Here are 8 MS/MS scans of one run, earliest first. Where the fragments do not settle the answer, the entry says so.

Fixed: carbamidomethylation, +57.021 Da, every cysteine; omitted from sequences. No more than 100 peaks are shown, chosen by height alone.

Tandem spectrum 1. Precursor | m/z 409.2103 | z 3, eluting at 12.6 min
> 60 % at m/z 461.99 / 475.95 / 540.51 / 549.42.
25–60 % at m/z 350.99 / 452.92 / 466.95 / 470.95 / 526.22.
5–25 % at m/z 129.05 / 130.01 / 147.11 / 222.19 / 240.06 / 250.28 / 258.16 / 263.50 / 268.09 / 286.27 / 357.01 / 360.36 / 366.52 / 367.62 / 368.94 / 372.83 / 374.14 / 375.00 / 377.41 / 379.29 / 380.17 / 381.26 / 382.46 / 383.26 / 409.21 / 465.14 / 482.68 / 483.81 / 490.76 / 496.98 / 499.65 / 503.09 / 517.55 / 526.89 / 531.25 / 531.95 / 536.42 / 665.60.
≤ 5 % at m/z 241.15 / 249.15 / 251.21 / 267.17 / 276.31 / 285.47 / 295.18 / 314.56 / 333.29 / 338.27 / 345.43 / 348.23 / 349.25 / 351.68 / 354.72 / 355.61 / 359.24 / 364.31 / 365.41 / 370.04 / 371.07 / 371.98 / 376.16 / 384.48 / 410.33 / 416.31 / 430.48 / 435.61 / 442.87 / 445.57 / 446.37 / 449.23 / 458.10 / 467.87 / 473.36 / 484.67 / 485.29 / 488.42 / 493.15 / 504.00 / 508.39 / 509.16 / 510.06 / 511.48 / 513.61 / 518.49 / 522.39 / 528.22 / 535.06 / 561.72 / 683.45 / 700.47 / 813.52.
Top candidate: [Formyl]-EKERELHEK
Conf.: 0.80
Neutral mass: 1224.609 Da
Annotated peaks:
- 147.11: y1
- 526.22: y4
- 470.95: y7(2+)
- 357.01: y8(3+)
- 475.95: b7(2+)
- 540.51: b8(2+)
- 129.05: y1-H2O
- 461.99: y7-H2O(2+)
- 466.95: b7-H2O(2+)
- 531.25: b8-H2O(2+)
- 258.16: a2 or y2-H2O
- 350.99: b5(2+) or y8-H2O(3+)

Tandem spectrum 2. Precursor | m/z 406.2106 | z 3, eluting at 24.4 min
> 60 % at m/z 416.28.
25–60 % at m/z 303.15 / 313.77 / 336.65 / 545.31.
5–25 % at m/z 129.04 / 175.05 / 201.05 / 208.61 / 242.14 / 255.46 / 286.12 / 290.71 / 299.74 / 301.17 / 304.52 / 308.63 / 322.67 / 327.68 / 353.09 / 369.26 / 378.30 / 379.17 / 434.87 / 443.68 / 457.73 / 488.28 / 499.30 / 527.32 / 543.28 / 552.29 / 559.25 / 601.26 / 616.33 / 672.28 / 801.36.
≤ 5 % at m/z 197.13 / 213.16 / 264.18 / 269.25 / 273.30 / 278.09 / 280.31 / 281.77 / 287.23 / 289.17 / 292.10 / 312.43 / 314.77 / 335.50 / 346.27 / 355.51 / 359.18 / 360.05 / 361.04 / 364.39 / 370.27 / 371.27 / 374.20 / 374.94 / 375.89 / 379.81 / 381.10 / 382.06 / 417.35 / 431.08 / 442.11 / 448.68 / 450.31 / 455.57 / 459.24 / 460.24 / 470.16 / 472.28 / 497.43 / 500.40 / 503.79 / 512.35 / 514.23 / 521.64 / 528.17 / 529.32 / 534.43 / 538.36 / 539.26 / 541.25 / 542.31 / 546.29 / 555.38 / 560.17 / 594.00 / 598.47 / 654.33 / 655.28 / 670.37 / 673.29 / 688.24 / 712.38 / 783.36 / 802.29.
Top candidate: LKDS[Formyl]EAELQR
Conf.: 0.70
Other contenders: [Formyl]-LKDSEAELQR 0.15
Neutral mass: 1215.610 Da
Annotated peaks, assuming the first:
- 175.05: y1
- 303.15: y2
- 416.28: y3
- 208.61: y3(2+)
- 545.31: y4
- 616.33: y5
- 552.29: y9(2+)
- 242.14: b2
- 601.26: b5
- 672.28: b6
- 336.65: b6(2+)
- 801.36: b7
- 457.73: b8(2+)
- 527.32: y4-H2O
- 299.74: y5-H2O(2+)
- 543.28: y9-H2O(2+)
- 417.35: y3 M+1
- 528.17: y4-H2O M+1
- 546.29: y4 M+1
- 673.29: b6 M+1
- 802.29: b7 M+1

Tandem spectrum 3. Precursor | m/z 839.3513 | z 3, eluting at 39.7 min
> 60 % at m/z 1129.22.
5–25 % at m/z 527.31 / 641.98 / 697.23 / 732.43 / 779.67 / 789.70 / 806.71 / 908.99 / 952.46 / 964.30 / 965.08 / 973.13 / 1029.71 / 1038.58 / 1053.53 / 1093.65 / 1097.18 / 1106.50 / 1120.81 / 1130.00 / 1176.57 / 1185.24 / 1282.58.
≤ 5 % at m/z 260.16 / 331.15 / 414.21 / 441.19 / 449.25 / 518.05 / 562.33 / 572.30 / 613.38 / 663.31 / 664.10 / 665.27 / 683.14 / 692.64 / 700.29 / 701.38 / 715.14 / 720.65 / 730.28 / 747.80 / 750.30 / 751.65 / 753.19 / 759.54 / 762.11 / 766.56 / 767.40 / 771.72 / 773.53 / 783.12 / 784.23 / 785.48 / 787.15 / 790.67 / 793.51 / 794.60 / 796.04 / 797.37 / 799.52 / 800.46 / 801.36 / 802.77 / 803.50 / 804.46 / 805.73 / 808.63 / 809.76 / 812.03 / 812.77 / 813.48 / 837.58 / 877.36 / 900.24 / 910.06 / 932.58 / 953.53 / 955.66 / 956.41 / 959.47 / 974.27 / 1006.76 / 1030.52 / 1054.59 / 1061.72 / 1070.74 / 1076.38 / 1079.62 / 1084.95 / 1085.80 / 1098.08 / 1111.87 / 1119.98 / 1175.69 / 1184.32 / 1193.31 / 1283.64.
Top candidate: no peptide assigned
Neutral mass: 2515.032 Da

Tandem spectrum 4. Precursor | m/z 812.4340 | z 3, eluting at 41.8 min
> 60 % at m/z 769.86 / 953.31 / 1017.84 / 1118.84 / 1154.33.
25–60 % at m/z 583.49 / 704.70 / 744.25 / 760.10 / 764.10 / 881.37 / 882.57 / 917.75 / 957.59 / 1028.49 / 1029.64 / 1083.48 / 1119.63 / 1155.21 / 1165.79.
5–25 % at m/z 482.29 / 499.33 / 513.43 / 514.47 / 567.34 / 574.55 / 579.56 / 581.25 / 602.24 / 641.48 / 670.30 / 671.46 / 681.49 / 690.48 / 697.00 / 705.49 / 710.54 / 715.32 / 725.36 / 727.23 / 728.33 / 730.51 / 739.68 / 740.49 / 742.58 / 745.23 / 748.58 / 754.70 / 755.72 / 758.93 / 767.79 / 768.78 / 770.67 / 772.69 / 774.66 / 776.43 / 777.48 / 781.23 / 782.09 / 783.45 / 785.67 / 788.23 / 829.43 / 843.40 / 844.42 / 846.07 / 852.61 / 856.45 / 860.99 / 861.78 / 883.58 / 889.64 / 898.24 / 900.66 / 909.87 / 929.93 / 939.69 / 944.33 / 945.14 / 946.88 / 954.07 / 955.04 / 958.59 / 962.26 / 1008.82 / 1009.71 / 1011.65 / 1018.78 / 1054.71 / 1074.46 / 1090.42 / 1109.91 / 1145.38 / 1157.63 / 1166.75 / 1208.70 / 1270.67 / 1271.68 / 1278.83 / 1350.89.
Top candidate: KAAMEALQS[Formyl]QALHATSQQPLRK
Conf.: 0.85
Protein's organism: Rattus norvegicus
Neutral mass: 2434.280 Da
Annotated peaks:
- 513.43: y4
- 641.48: y5
- 856.45: y7
- 957.59: y8
- 1028.49: y9
- 1165.79: y10
- 1278.83: y11
- 860.99: y15(2+)
- 917.75: y16(2+)
- 953.31: y17(2+)
- 1017.84: y18(2+)
- 1083.48: y19(2+)
- 1118.84: y20(2+)
- 1154.33: y21(2+)
- 602.24: b6
- 715.32: b7
- 843.40: b8
- 1157.63: b11
- 579.56: b11(2+)
- 1270.67: b12
- 704.70: b13(2+)
- 898.24: b17(2+)
- 962.26: b18(2+)
- 1145.38: b21(2+) or y21-H2O(2+)
- 1029.64: y9 M+1
- 1166.75: y10 M+1
- 1271.68: b12 M+1

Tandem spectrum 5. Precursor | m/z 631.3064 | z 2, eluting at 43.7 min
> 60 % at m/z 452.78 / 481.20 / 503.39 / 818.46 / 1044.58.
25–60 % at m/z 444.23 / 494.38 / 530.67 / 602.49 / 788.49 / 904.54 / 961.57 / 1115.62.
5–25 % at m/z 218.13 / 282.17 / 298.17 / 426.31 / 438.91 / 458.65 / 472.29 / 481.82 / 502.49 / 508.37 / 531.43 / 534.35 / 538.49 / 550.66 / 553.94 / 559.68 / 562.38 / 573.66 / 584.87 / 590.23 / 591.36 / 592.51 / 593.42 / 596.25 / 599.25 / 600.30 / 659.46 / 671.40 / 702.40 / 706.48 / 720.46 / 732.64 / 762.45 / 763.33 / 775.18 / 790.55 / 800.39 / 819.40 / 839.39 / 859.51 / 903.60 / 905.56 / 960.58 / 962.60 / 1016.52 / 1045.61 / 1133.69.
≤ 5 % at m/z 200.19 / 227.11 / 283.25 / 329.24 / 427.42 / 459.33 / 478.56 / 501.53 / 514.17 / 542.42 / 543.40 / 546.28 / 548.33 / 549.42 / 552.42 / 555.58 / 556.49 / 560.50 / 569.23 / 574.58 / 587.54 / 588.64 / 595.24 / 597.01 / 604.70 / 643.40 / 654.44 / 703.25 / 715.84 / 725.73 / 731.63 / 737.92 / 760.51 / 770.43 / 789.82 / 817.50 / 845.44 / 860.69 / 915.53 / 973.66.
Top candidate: [Formyl]-LDEREFPEAK
Conf.: 0.90
Protein's organism: Rattus norvegicus
Neutral mass: 1260.598 Da
Annotated peaks:
- 218.13: y2
- 444.23: y4
- 591.36: y5
- 720.46: y6
- 438.91: y7(2+)
- 503.39: y8(2+)
- 542.42: b4
- 671.40: b5
- 818.46: b6
- 915.53: b7
- 1044.58: b8
- 1115.62: b9
- 200.19: y2-H2O
- 329.24: y3-H2O
- 426.31: y4-H2O
- 702.40: y6-H2O
- 859.51: y7-NH3
- 654.44: b5-NH3
- 800.39: b6-H2O
- 643.40: a5
- 1016.52: a8
- 592.51: y5 M+1
- 819.40: b6 M+1
- 860.69: y7-NH3 M+1
- 1045.61: b8 M+1

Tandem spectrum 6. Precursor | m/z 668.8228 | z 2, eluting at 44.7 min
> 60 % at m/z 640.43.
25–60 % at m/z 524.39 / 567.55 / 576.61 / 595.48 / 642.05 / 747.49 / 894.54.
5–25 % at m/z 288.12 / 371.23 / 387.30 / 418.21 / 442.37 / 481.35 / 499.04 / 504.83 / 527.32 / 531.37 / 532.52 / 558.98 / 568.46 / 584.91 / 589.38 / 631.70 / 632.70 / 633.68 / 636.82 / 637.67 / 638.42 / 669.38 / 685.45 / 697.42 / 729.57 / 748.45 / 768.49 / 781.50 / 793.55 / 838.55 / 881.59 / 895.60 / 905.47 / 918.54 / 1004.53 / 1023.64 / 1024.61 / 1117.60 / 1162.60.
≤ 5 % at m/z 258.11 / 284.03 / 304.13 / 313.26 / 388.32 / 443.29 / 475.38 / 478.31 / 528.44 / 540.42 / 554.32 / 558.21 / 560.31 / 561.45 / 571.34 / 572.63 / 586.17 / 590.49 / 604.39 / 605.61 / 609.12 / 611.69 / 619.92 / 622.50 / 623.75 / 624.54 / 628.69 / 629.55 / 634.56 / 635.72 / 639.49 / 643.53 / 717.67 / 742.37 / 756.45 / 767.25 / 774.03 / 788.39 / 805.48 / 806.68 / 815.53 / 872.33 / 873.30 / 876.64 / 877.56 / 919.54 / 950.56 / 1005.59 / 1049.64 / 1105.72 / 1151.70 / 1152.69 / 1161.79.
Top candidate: ALQ[Deamidated]EFSELNER
Conf.: 0.50
Other contenders: ALQEFSELNER via the M+1 peak 0.40
Protein's organism: Rattus norvegicus
Neutral mass: 1335.631 Da
Annotated peaks, assuming the first:
- 418.21: y3
- 531.37: y4
- 747.49: y6
- 894.54: y7
- 1023.64: y8
- 633.68: y10(2+)
- 919.54: b8
- 1162.60: b10
- 788.39: b7-H2O
- 532.52: y4 M+1
- 748.45: y6 M+1
- 895.60: y7 M+1
- 1024.61: y8 M+1

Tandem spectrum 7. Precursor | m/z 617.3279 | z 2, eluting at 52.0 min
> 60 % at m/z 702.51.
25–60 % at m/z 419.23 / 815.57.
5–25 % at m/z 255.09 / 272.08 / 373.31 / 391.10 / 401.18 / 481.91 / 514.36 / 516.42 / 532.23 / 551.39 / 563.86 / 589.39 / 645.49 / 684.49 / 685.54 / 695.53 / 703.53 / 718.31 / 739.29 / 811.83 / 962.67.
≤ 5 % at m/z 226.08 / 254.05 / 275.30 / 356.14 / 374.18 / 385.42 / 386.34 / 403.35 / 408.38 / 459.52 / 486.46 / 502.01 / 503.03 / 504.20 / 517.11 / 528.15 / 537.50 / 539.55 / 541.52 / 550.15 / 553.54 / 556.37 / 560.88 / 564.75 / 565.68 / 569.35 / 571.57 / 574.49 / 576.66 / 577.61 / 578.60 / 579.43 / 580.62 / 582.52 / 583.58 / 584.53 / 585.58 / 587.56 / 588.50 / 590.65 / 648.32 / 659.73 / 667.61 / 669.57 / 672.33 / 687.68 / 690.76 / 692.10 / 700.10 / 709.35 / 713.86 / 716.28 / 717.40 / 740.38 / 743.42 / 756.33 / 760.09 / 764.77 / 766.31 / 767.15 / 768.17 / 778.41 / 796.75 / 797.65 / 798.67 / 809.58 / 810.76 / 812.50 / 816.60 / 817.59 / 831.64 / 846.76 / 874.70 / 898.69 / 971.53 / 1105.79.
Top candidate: [Formyl]-NEFLGELQKK
Conf.: 0.90
Neutral mass: 1232.641 Da
Annotated peaks:
- 275.30: y2
- 403.35: y3
- 516.42: y4
- 645.49: y5
- 702.51: y6
- 815.57: y7
- 962.67: y8
- 481.91: y8(2+)
- 272.08: b2
- 419.23: b3
- 532.23: b4
- 589.39: b5
- 718.31: b6
- 684.49: y6-H2O
- 254.05: b2-H2O
- 255.09: b2-NH3
- 401.18: b3-H2O
- 514.36: b4-H2O
- 391.10: a3
- 703.53: y6 M+1
- 816.60: y7 M+1

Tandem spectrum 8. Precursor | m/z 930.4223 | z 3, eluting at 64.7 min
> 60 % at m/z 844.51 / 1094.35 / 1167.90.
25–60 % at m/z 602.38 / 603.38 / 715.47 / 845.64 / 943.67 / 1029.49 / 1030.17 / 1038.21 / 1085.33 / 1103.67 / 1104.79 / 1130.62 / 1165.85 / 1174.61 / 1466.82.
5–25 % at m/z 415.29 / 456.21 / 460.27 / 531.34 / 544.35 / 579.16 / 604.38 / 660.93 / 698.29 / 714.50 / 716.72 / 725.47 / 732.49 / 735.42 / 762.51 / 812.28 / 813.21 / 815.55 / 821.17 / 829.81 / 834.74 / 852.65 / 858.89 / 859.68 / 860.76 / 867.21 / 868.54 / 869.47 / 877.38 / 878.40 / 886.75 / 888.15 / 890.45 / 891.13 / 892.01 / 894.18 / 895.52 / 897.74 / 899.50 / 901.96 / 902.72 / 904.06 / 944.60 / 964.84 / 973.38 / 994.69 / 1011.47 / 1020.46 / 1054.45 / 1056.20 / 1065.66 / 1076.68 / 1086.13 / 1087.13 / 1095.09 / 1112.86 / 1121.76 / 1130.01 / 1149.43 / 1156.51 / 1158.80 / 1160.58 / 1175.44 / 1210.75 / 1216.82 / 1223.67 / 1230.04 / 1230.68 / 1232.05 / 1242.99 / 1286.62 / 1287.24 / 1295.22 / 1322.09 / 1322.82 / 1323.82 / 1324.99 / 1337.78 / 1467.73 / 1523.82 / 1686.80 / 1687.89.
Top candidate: [Formyl]-NANQFEGNDRYEGYCVELAAEIAK
Conf.: 0.80
Neutral mass: 2788.245 Da
Annotated peaks:
- 460.27: y4
- 531.34: y5
- 602.38: y6
- 715.47: y7
- 844.51: y8
- 943.67: y9
- 1103.67: y10
- 1323.82: y12
- 886.75: y15(2+)
- 1029.49: y18(2+)
- 1094.35: y19(2+)
- 1167.90: y20(2+)
- 1232.05: y21(2+)
- 456.21: b4
- 732.49: b6
- 1174.61: b10
- 1337.78: b11
- 1466.82: b12
- 1523.82: b13
- 762.51: b13(2+)
- 1686.80: b14
- 1038.21: b17(2+)
- 1130.01: b19(2+)
- 1165.85: b20(2+)
- 1230.04: b21(2+)
- 1286.62: b22(2+)
- 1322.09: b23(2+)
- 714.50: b6-H2O
- 1156.51: b10-H2O or b20-H2O(2+)
- 845.64: y8 M+1
- 944.60: y9 M+1
- 1104.79: y10 M+1
- 1175.44: b10 M+1
- 1324.99: y12 M+1
- 1467.73: b12 M+1
- 1687.89: b14 M+1

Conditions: organism=Rattus norvegicus. Sample details: material: brain membranes; extract: affinity purified protein complexes, in-gel tryptic digest. The digestion used trypsin. Data were collected on LTQ Orbitrap Elite. Expect fragment mass errors of up to 0.5 m/z.